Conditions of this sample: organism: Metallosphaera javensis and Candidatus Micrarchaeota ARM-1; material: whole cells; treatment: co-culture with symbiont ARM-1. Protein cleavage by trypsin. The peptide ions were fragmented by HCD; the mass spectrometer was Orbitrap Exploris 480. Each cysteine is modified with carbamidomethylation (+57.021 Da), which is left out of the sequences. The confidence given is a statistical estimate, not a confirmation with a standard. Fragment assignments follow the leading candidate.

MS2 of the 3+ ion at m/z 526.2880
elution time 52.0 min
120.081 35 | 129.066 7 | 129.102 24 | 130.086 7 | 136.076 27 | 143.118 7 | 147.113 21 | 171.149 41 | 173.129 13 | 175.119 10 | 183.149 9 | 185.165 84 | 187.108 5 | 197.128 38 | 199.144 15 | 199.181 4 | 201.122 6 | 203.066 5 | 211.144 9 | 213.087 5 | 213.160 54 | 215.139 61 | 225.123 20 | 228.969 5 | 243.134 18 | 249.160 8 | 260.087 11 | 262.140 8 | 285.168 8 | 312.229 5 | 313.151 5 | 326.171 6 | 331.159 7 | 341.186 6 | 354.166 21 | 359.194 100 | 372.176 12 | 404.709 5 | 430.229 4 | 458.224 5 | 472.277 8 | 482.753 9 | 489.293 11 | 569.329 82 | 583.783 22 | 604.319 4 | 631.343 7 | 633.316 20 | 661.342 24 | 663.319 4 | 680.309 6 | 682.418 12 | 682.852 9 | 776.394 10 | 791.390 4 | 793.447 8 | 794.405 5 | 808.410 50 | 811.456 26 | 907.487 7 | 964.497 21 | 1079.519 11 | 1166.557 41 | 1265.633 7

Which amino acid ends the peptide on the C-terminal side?
It is lysine (K).

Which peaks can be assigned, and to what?
imm(F) (120.08), y1-H2O (129.10), y1-NH3 (130.09), y1 (147.11), a2 (185.17), b2 (213.16), int(SN(+0.98)G) (260.09), b3 (312.23), y6^2+ (404.71), y8^2+ (482.75), y3 (489.29), y10^2+ (583.78), y4 (604.32), y11^2+ (633.32), y5 (661.34), y12^2+ (682.85), y6-NH3 (791.39), y6 (808.41), y8 (964.50), y9 (1079.52), y10 (1166.56), y11 (1265.63)

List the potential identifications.
VLVVSN(+0.98)GVFGDRWK
Confidence: 99%

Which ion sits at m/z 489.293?
Identity of m/z 489.293: y3 - the last 3 residues (RWK), charge 1+.

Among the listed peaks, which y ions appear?
y1, y3, y4, y5, y6, y8, y9, y10, y11 and y12.

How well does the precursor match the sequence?
Error in ppm: +0.8 (calculated m/z 526.2876).

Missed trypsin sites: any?
missed=1; after R12.